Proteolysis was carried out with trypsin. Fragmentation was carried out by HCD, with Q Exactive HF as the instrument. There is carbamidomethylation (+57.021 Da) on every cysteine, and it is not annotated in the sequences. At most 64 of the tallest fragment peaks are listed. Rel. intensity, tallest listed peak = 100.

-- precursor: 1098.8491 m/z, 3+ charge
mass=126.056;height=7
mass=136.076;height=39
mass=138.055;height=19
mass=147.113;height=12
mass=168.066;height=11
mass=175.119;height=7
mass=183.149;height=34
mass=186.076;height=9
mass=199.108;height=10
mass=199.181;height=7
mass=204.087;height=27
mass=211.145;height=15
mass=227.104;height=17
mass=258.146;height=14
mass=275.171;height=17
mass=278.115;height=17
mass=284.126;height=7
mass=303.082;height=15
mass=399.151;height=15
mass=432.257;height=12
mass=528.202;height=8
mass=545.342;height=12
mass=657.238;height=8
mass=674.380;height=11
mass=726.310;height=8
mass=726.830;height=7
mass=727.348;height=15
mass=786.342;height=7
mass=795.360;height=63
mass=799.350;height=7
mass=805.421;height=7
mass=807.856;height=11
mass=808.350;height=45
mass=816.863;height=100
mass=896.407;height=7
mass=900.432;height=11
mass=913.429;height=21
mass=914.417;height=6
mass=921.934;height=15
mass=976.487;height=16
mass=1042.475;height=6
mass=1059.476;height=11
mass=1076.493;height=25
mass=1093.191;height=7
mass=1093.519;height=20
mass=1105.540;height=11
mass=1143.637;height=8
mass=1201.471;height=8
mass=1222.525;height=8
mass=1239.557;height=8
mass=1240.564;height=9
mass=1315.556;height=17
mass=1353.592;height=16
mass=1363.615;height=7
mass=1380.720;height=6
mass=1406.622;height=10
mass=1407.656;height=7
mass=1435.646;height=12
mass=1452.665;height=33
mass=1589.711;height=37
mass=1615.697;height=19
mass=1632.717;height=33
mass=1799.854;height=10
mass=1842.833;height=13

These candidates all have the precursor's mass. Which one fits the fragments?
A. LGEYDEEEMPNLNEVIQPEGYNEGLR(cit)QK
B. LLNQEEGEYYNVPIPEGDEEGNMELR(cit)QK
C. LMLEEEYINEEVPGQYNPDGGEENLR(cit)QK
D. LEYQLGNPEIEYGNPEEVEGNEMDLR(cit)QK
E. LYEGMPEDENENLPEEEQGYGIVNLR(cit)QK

B, i.e. LLNQEEGEYYNVPIPEGDEEGNMELR(cit)QK.

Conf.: 0.90
Explained peaks:
816.863,y14²⁺
808.350,y14-NH3²⁺
136.076,Y immonium
183.149,internal PI-CO
1452.665,b12
1632.717,y14
1076.493,b9
913.429,b8
1615.697,y14-NH3
227.104,internal PE
275.171,y2
278.115,internal YN
976.487,y8
1353.592,b11
921.934,y16²⁺
211.145,internal PI
399.151,internal PEGD
258.146,y2-NH3
1842.833,y16
545.342,y4
1435.646,b12-NH3
432.257,y3
147.113,y1
807.856,y14-H2O²⁺
1105.540,y9
1059.476,b9-NH3
674.380,y5
1406.622,y12
199.108,internal PE-CO
1240.564,b10 iso1
657.238,internal PEGDEE
1222.525,b10-NH3
1239.557,b10
896.407,b8-NH3
805.421,y6
199.181,a2
284.126,internal PEG